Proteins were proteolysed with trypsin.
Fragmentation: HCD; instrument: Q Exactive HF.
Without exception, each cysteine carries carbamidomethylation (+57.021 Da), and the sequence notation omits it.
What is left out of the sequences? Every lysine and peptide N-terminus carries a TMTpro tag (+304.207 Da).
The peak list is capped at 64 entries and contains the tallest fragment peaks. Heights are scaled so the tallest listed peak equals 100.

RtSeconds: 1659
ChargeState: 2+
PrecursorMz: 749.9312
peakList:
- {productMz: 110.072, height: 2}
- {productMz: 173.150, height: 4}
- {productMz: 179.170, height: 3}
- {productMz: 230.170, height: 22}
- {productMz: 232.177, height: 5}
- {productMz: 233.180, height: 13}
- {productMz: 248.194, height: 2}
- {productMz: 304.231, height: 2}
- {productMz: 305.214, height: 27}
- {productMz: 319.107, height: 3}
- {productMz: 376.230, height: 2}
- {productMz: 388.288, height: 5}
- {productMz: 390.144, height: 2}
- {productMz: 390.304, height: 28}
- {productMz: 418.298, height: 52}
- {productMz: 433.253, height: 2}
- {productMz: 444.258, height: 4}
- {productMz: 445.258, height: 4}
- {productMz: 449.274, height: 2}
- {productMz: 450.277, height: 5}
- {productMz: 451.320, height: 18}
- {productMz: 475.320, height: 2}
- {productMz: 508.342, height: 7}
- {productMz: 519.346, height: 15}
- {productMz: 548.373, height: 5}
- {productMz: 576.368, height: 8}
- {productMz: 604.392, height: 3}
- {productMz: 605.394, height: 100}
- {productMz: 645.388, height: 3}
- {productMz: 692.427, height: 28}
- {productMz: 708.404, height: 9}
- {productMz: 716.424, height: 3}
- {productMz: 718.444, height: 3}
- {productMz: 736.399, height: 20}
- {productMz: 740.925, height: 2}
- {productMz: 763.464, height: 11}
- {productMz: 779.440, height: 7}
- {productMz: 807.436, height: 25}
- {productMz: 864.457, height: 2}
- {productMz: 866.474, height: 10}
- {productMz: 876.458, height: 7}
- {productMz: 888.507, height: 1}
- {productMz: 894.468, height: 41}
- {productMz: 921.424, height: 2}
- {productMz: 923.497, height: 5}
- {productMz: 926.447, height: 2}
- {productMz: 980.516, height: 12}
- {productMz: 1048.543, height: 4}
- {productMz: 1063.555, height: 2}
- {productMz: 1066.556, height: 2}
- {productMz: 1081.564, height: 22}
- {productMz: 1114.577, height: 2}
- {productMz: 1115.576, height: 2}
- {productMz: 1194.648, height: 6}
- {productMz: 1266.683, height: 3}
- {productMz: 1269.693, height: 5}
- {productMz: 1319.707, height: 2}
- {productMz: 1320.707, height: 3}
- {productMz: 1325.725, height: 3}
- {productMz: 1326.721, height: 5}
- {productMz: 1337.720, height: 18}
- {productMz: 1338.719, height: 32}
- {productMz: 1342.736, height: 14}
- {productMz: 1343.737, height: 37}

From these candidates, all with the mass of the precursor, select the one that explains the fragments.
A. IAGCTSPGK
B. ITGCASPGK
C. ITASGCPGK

ITGCASPGK, option B. b and y ion matches: 9 for A, 15 for B and 9 for C.

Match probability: 0.99
Peak labels: 451.32 is y1, 508.34 is y2, 605.39 is y3, 692.43 is y4, 763.46 is y5, 923.50 is y6, 980.52 is y7, 1081.56 is y8, 418.30 is b1, 519.35 is b2, 576.37 is b3, 736.40 is b4, 807.44 is b5, 894.47 is b6, 1048.54 is b8, 1063.56 is y8-H2O, 876.46 is b6-H2O, 390.30 is a1, 548.37 is a3, 708.40 is a4, 779.44 is a5, 866.47 is a6, 740.93 is precursor-H2O 2+, 319.11 is internal-TGC, 390.14 is internal-TGCA, 305.21 is tag ion